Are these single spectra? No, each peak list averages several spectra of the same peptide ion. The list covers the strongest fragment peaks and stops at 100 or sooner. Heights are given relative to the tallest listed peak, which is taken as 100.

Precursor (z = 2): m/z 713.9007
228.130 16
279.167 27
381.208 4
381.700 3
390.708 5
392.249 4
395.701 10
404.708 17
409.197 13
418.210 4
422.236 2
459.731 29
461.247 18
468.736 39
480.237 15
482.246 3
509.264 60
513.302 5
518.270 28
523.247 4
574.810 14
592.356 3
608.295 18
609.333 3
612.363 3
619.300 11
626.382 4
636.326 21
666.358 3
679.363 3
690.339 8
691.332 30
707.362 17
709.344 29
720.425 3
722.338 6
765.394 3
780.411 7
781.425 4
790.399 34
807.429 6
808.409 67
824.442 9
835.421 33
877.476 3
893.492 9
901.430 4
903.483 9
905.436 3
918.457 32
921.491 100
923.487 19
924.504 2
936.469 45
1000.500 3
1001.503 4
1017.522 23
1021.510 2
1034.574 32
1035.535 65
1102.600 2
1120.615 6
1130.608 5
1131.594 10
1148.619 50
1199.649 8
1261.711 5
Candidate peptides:
* INPPDVAQTVLIF (prob. 0.99)
Formula: C67H107N15O19
Monoisotopic mass: 1425.7868 Da
Matched intensity: 42%
Bond coverage: 10 of 12
Order not fixed by the main ion series: I1-N2, D5-V6
Fragment ions: {"228.13": "b2", "279.17": "y2", "392.25": "y3", "409.20": "int PPDV", "422.24": "b4", "480.24": "int PPDVA", "592.36": "y5", "608.30": "int PPDVAQ", "619.30": "b6-NH3", "636.33": "b6", "679.36": "a7", "690.34": "b7-NH3", "707.36": "b7", "720.43": "y6", "807.43": "a8", "835.42": "b8", "918.46": "b9-H2O", "936.47": "b9", "1017.52": "b10-H2O", "1035.54": "b10", "1102.60": "y10", "1120.62": "a11", "1130.61": "b11-H2O", "1131.59": "b11-NH3", "1148.62": "b11", "1199.65": "y11", "1261.71": "b12"}

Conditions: The biological material was derived from Zea mays. Fragmentation method: CID.